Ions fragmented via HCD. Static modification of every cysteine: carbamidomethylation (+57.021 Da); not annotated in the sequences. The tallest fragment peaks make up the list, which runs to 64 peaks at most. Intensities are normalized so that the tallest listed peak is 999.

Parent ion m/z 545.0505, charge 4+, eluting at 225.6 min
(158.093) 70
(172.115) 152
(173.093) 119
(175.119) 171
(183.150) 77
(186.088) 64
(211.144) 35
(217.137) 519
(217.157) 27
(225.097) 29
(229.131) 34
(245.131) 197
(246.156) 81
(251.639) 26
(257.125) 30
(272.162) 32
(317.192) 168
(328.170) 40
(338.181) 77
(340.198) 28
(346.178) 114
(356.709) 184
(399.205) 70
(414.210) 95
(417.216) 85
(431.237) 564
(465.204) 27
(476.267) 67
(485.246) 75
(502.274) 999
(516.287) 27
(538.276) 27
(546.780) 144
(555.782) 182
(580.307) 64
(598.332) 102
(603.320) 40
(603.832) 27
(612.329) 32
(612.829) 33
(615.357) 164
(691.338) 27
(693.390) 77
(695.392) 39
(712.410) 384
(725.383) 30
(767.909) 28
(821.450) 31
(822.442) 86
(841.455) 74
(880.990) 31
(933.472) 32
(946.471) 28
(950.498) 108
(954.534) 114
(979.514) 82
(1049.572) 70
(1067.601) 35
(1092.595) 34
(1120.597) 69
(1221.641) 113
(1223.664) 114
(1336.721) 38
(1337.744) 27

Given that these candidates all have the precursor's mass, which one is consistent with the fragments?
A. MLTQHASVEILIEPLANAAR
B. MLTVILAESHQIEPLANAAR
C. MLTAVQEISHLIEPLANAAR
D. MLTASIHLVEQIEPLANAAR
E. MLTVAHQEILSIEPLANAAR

Best fit: C

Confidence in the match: 99%
Annotated peaks:
175.119 y1
246.156 y2
317.192 y3
431.237 y4
502.274 y5
251.639 y5++
615.357 y6
712.410 y7
356.709 y7++
841.455 y8
954.534 y9
880.990 y16++
245.131 b2
346.178 b3
417.216 b4
516.287 b5
555.782 b10++
1223.664 b11
612.329 b11++
1336.721 b12
158.093 y1-NH3
229.131 y2-NH3
414.210 y4-NH3
485.246 y5-NH3
598.332 y6-NH3
695.392 y7-NH3
822.442 y15-H2O++
328.170 b3-H2O
399.205 b4-H2O
546.780 b10-H2O++
603.320 b11-H2O++
217.137 a2
173.093 int TA
183.150 int PL-CO
186.088 int AN
211.144 int PL
225.097 int SH
257.125 int ANA
272.162 int TAV
338.181 int ISH
612.829 b11++ M+1